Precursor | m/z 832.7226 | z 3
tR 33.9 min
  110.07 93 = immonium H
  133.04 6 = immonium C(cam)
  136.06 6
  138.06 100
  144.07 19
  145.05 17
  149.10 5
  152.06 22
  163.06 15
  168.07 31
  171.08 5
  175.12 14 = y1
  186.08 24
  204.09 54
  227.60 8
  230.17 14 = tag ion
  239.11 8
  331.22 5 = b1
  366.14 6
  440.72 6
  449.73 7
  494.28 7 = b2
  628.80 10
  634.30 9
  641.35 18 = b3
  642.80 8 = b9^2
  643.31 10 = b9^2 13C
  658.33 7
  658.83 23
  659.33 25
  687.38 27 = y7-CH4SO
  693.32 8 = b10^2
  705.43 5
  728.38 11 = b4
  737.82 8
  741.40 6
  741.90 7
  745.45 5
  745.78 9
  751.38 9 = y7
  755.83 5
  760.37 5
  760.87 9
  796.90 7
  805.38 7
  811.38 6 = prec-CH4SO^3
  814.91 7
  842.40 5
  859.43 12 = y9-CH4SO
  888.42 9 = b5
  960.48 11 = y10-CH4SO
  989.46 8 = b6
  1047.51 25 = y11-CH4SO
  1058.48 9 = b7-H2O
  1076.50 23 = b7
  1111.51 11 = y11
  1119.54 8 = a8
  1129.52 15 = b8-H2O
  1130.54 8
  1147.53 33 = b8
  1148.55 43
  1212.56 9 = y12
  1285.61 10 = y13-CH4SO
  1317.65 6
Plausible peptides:
1. [TMT6plex]-TYFSC[Carbamidomethyl]TSAHTSTGDGTAM[Oxidation]VTR, very strong, 99%
PTMs: a TMT 6/10/11-plex tag on the N-terminus, carbamidomethylation on C5 and oxidation on M18
Elemental formula: C100[13C]4H163N28[15N]O38S2
Mass error: +8.0 ppm
Share of listed intensity explained: 43%
Backbone bonds with an ion: 12 of 20
Protein's organism: Mus musculus
Stretches of unproven order: S11-D14, G15-T20

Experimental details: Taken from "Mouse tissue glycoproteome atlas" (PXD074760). Species: Mus musculus. Recorded for this sample: strain: C57BL/6N; material: small intestine; extract: glycopeptide enriched (ZIC-HILIC); sex: 5 male and 5 female mice plus pooled reference in one TMT set. The digesting enzyme was trypsin. The spectra come from Orbitrap Exploris 240, and fragmentation was by HCD.